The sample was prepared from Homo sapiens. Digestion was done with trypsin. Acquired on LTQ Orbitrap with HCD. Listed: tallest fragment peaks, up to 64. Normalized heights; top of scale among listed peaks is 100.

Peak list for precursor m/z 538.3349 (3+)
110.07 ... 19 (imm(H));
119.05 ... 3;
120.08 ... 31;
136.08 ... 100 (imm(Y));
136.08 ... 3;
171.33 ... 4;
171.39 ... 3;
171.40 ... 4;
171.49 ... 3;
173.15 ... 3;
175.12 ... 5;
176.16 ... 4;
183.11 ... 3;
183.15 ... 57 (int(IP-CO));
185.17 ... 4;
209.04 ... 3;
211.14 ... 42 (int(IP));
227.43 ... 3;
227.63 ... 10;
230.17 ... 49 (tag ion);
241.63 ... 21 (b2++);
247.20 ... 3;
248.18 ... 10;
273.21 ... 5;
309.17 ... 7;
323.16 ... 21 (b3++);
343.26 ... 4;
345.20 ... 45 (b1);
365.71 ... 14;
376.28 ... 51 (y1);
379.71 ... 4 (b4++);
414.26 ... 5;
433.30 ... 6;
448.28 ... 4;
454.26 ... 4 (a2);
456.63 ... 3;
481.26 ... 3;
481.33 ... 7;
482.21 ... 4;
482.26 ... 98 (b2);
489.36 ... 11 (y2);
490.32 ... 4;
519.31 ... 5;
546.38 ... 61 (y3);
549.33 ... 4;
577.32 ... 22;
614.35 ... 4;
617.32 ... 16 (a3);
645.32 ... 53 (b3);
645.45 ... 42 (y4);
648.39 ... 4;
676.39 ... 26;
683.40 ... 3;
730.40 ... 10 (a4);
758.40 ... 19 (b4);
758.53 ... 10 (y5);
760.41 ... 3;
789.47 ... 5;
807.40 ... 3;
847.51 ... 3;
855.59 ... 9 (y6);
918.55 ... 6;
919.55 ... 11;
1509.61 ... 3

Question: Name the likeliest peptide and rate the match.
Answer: (tmt)-N(deam)HYIPLVGIK(tmt) (confident, 99%)

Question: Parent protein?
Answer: Deubiquitinating protein VCPIP1 (VCPIP1, Q96JH7), residues 353 to 362.

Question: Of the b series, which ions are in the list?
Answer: b1, b2, b3 and b4.